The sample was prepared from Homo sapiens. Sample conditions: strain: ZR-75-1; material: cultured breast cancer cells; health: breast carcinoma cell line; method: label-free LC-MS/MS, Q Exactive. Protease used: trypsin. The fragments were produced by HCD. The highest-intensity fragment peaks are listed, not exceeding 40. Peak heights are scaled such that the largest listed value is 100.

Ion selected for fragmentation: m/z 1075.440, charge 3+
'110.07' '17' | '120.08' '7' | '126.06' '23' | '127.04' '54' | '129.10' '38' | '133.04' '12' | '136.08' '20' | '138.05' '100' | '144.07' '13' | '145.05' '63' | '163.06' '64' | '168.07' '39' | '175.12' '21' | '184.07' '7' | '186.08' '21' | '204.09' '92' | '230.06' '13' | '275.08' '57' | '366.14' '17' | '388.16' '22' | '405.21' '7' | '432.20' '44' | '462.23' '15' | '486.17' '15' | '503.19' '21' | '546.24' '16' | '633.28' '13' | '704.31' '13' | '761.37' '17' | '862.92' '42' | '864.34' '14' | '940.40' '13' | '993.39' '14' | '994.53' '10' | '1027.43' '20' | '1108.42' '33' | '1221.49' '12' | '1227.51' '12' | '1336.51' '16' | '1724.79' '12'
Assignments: 175.12 y1 +R | 432.20 y3 +PC(cam) | 546.24 y4 +N | 633.28 y5 +S | 704.31 y6 +A | 864.34 y7 +C(cam) | 993.39 y8 +E | 1108.42 y9 +D | 1221.49 y10 +I | 1336.51 y11 +D | 940.40 y15++ | 388.16 internal C(cam)NI | 503.19 internal C(cam)NID | 120.08 imm(F) | 133.04 imm(C(cam)) | 136.08 imm(Y)
Best match: YSC(cam)VC(cam)SPGFTGQ(deam)RC(cam)NIDIDEC(cam)ASNPC(cam)R (35%); alternatively YSC(cam)VC(cam)SPGFTGQRC(cam)NIDIDEC(cam)ASNPC(cam)R as its M+1 isotope (30%); alternatively YSC(cam)VC(cam)SPGFTGQRC(cam)N(deam)IDIDEC(cam)ASNPC(cam)R (25%)
From protein: Neurogenic locus notch homolog protein 2 (NOTCH2, Q04721)
Position in protein: 666-692
Organism: Homo sapiens
Precursor neutral mass: 3223.298 Da